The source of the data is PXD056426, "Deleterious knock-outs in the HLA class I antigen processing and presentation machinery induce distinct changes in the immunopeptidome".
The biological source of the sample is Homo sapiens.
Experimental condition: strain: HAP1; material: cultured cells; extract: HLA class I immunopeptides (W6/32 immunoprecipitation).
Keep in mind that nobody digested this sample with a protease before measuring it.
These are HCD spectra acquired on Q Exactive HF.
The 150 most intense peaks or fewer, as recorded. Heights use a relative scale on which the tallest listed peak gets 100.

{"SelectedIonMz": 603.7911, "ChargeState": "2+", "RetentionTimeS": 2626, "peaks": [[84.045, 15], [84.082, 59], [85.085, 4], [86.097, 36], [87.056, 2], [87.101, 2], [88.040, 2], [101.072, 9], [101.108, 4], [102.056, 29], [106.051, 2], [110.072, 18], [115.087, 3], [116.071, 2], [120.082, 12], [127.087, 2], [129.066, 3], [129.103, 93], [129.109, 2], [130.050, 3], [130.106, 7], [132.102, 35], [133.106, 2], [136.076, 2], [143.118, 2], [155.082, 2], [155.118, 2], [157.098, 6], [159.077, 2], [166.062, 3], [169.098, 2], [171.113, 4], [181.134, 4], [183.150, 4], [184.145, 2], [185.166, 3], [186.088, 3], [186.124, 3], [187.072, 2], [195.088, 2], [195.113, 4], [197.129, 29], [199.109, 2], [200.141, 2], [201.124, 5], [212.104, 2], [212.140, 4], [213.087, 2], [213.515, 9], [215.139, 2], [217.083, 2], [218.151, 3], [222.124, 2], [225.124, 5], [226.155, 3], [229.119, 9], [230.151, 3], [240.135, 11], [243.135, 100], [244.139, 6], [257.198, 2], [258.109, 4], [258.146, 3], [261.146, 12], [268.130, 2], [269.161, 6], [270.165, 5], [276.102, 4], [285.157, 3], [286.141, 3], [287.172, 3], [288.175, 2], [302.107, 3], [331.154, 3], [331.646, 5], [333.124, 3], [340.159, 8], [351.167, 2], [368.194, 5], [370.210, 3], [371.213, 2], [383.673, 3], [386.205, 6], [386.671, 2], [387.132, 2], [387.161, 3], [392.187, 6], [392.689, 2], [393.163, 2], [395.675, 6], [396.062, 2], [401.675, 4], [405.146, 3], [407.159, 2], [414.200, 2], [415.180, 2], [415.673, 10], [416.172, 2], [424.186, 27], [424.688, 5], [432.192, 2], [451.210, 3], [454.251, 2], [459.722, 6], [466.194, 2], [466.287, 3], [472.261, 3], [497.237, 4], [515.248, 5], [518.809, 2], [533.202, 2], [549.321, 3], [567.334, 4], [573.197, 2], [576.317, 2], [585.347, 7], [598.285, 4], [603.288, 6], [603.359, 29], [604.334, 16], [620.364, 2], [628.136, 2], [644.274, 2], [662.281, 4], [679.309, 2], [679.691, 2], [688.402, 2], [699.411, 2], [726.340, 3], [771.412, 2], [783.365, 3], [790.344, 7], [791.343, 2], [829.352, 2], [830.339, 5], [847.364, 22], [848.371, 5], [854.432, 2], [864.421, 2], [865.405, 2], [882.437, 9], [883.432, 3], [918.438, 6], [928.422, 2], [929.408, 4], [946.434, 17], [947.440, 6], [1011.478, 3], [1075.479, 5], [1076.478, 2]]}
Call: KEQEM[+15.9949]QGVEL - very strong, 99%
Chemical formula: C49H83N13O20S
Calculated monoisotopic mass: 1205.5598 Da
Explained intensity: 67%
Bonds covered: 8 of 9
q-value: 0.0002
Source protein: Pericentrin (PCNT, O95613)
Protein's organism: Homo sapiens
Observed mass: 1205.568 Da
Stretches of unproven order: K1-E2
Annotation: y2-18 = 243.135, int GV-28 = 129.103, imm K-17 = 84.082, imm L/I = 86.097, y1 = 132.102, imm E = 102.056, b7^2+ = 424.186, b7 = 847.364, b8 = 946.434, imm E-18 = 84.045, y2 = 261.146, b2-18 = 240.135, b7-17^2+ = 415.673, b8-64 = 882.437, int VE = 229.119, imm Q = 101.072, int GV-28 iso1 = 130.106, b6 = 790.344, b3 = 386.205, b6^2+ = 395.675, int GV = 157.098, b8 iso1 = 947.440, y2-18 iso1 = 244.139, a8 = 918.438, b9 = 1075.479, b5^2+ = 331.646, b3-18 = 368.194, b4 = 515.248, b7^2+ iso1 = 424.688, b7-17 = 830.339, b7 iso1 = 848.371, int VE-28 = 201.124, b5 = 662.281, b8-17 = 929.408, int EQ = 258.109, b5-64 = 598.285, a1 = 101.108, int M[+15.9949]Q = 276.102, imm K-17 iso1 = 85.085, b4-18 = 497.237, b8-64 iso1 = 883.432, b7-64 = 783.365, b2 = 258.146, int QG = 186.088, b6-17^2+ = 387.161, int GVE = 286.141, b6-64 = 726.340, int QEM[+15.9949] = 405.146, a2 = 230.151, int QGV = 285.157, int M[+15.9949]QG = 333.124, b9-64 = 1011.478, b6 iso1 = 791.343, b7-18^2+ = 415.180, b8-18 = 928.422, b5-18 = 644.274, y1 iso1 = 133.106, int M[+15.9949]QGV = 432.192, int GVE-18 = 268.130, b7-17^2+ iso1 = 416.172, b9 iso1 = 1076.478, b7-18 = 829.352, b6-18^2+ = 386.671, int QEM[+15.9949]-18 = 387.132, int QGVE = 414.200, imm L/I iso1 = 87.101, int QEM[+15.9949]Q = 533.202